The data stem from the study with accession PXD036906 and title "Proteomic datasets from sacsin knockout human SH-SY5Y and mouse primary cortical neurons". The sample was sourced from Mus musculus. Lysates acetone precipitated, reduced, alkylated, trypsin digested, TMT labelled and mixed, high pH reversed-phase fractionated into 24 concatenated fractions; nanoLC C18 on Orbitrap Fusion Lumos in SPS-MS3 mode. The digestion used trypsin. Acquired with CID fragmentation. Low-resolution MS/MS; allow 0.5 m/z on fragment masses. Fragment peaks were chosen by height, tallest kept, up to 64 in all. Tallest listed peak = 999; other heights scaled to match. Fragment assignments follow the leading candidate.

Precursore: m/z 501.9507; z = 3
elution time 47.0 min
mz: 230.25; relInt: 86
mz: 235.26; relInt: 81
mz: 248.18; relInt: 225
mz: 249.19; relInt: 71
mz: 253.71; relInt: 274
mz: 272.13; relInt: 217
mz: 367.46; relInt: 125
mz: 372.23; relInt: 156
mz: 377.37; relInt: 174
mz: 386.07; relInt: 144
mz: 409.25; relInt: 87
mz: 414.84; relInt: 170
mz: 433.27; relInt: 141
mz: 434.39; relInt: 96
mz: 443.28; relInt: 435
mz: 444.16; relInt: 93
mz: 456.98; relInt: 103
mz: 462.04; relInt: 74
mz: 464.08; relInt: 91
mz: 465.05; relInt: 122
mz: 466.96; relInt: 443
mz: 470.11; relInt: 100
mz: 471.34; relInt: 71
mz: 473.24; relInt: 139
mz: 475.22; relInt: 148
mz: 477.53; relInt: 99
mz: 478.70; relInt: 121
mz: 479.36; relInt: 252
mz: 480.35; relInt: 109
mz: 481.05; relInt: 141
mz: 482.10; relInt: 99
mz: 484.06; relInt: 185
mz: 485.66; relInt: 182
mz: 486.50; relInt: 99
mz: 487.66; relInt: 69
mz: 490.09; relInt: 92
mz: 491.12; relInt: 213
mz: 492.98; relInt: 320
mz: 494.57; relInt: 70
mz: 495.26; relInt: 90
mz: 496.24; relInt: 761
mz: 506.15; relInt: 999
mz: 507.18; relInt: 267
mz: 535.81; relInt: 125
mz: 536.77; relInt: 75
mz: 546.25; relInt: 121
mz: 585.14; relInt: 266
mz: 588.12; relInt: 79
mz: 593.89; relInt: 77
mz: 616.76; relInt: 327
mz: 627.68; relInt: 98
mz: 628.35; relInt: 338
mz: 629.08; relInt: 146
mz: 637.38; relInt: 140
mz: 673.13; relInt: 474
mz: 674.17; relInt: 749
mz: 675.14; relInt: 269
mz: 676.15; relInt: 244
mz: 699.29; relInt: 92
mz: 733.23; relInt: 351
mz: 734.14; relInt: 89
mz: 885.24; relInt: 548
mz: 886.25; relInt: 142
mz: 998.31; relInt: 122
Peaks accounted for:
272.13  y2 +PR
409.25  y3 +H
506.15  y4 +P
253.71  y4++
733.23  y7 +GGL
367.46  y7++
585.14  b3 +(+229.16)-LQN
414.84  b5++ +WG
885.24  b6 +G
998.31  b7 +L
616.76  b9++ +PH
443.28  b6++ or a2
507.18  y4 13C
734.14  y7 13C
886.25  b6 13C
Peptide matches:
#1 (+229.16)-LQNWGGLPHPR 99%
PTMs: a TMT 6/10/11-plex tag on the N-terminus
Theoretical neutral mass: 1502.8309 Da
Intensity explained: 34%
Bonds covered: 7 of 10
Source protein: Probable RNA/DNA demethylase ALKBH6 (Alkbh6, Q8K2U2)
Residues: 58-68
Species: Mus musculus
Measured neutral mass: 1502.830 Da
Order not shown by the fragments: L1-N3, P10-R11